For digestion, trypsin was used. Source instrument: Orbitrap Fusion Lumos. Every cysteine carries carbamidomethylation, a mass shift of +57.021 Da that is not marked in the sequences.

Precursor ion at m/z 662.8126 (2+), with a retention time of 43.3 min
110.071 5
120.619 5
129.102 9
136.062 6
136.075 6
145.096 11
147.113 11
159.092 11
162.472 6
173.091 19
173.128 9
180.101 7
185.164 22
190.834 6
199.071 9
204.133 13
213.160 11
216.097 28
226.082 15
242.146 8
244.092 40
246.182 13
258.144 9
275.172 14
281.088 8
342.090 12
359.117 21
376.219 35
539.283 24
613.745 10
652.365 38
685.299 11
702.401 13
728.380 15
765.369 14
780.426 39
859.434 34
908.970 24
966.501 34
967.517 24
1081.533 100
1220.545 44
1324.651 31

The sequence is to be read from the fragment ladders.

Precursor neutral mass is 1323.611 Da (m/z 662.8126, charge state 2+).

y series from the C-terminal end, starting value H2O + H+ (19.018):
y1 147.113: +128.095 = K
y2 204.133: +57.020 = G
y3 275.172: +71.039 = A
y4 376.219: +101.047 = T
y5 539.283: +163.064 = Y
y6 652.365: +113.082 = L/I
y7 780.426: +128.061 = Q
y8 966.501: +186.075 = W
y9 1081.533: +115.032 = D
Step from the last y ion to MH+: 243.08 = a gap, perhaps D + Q, or E + N, or G + W

The b ladder begins at 1.007 (a proton) and is read from the N-terminus:
b2 244.092: +243.085 = a gap, perhaps D + Q, or E + N, or G + W
b3 359.117: +115.025 = D

The steps fix (243.085 Da)DWQLYTAGK, where a mass stands for residues that they leave open. Leu and Ile weigh the same, so both are written L.

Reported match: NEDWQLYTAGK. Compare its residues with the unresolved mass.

243.085 Da is NE, whose residues add up to 243.086.
Whole peptide: calculated 1323.610 Da, measured 1323.611.

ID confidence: very high, 99%
Explained peaks:
m/z 129.102: y1-H2O
m/z 136.075: Imm-Y
m/z 145.096: internal-TA-CO
m/z 147.113: y1
m/z 159.092: Imm-W
m/z 173.091: internal-TA
m/z 204.133: y2
m/z 216.097: a2
m/z 226.082: b2-H2O
m/z 244.092: b2
m/z 258.144: y3-NH3
m/z 275.172: y3
m/z 342.090: b3-NH3
m/z 359.117: b3
m/z 376.219: y4
m/z 539.283: y5
m/z 652.365: y6
m/z 780.426: y7
m/z 966.501: y8
m/z 1081.533: y9